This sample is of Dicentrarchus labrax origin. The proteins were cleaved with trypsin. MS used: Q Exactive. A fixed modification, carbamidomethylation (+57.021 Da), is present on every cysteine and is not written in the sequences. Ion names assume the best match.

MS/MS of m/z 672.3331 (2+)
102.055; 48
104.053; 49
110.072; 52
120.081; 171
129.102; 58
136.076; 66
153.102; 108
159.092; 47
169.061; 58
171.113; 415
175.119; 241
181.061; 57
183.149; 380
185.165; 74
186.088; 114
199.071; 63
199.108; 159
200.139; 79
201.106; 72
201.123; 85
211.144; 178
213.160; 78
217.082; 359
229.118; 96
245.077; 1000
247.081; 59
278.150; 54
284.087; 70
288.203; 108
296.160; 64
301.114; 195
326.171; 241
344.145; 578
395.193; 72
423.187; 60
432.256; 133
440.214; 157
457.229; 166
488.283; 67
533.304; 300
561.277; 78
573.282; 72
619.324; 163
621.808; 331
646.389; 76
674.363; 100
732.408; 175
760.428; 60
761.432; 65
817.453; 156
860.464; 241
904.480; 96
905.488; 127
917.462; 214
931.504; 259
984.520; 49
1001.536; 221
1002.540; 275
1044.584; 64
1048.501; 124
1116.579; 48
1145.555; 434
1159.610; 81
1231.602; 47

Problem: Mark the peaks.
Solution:
| m/z | ion |
|---|---|
| 175.119 | y1 +R |
| 561.277 | y4 +AWE |
| 674.363 | y5 +L |
| 917.462 | y7 +GW |
| 1048.501 | y8 +M |
| 1145.555 | y9 +P |
| 573.282 | y9^2 |
| 621.808 | y10^2 +P |
| 199.108 | b2 +TP |
| 296.160 | b3 +P |
| 278.150 | b3-H2O |
| 171.113 | a2 |
| 102.055 | E immonium |
| 104.053 | M immonium |
| 159.092 | W immonium |

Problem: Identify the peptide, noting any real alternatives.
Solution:
- TPPMGWLAWER (prob. 99%)
Probable second peptide in the scan: GQDLAQIMAEIR [z=2] - b2 186.088, y2 288.203, b3 301.114, y4 488.283, y5 619.324, y6 732.408, y7 860.464, y8 931.504, y9 1044.584, y10 1159.610